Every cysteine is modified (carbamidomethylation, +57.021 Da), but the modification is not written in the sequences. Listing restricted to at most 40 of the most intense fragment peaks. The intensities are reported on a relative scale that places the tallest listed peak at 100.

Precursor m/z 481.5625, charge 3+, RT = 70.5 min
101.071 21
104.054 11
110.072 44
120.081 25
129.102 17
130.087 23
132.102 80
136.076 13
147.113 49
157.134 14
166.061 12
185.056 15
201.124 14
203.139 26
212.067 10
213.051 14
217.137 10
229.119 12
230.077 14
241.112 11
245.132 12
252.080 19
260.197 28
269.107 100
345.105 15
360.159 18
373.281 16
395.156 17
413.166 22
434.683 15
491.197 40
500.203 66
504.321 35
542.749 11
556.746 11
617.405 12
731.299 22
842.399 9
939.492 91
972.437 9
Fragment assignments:
269.107: b2
132.102: y1
500.203: b8²⁺
110.072: imm(H)
491.197: b8-H2O²⁺
203.139: y2
120.081: imm(F)
101.071: imm(Q)
201.124: int. DI-CO
229.119: int. DI
241.112: a2
104.054: imm(M)
556.746: b9²⁺
Suggested sequence: MHTTFEHDIQAL
Probability correct: 0.85
Other possibilities: another sequence or form - 0.15
Precursor error: -0.2 ppm; Share of listed intensity explained: 46%; Bonds covered: 5 of 11; Source protein: Spectrin beta chain, non-erythrocytic 1 (SPTBN1, Q01082); Organism: Homo sapiens; Observed mass: 1441.666 Da; Order taken from the database: M1-H2, T3-D8

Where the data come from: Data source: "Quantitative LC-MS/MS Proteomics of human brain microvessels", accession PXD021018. The origin of the sample is Homo sapiens. Sample conditions: material: brain microvessels; extract: tryptic peptides (FASP). The protease here was trypsin. Setup: Q Exactive HF, HCD.